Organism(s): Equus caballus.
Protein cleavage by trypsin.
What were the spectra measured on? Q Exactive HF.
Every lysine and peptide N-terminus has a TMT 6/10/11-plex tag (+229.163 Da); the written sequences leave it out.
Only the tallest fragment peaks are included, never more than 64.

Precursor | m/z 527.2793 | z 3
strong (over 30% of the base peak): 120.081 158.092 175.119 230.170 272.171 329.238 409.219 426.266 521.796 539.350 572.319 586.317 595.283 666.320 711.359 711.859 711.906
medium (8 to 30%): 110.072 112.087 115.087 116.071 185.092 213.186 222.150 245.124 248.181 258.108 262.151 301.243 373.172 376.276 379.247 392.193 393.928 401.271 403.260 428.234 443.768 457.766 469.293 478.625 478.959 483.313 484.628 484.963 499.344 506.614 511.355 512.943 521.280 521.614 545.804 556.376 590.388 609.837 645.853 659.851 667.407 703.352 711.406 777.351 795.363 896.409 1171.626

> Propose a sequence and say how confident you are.
GRLQTEAGEFSR
Reliability: 99%

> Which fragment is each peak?
* 175.119 = y1
* 262.151 = y2
* 409.219 = y3
* 595.283 = y5
* 666.320 = y6
* 795.363 = y7
* 896.409 = y8
* 222.150 = b2 2+
* 556.376 = b3
* 457.766 = b6 2+
* 521.796 = b8 2+
* 1171.626 = b9
* 586.317 = b9 2+
* 659.851 = b10 2+
* 158.092 = y1-NH3
* 245.124 = y2-NH3
* 392.193 = y3-NH3
* 777.351 = y7-H2O
* 426.266 = b2-NH3
* 539.350 = b3-NH3
* 667.407 = b4-NH3
* 521.280 = p-H2O 3+
* 521.614 = p-NH3 3+
* 258.108 = int. EAG
* 112.087 = imm(R-NH3)
* 120.081 = imm(F)
* 230.170 = intact tag

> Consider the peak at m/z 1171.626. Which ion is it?
Ion: b9. m/z: 1171.626. Corresponds to the first 9 residues (GRLQTEAGE), charge 1+.

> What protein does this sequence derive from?
Myosin-2 (MYH2, Q8MJV1), residues 1280 to 1291 (not unique: other genes encoding it, 1).

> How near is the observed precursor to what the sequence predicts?
Theory gives m/z 527.2845; the error is then -9.9 ppm.

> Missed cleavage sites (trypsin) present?
Count: 1. Location: after R2.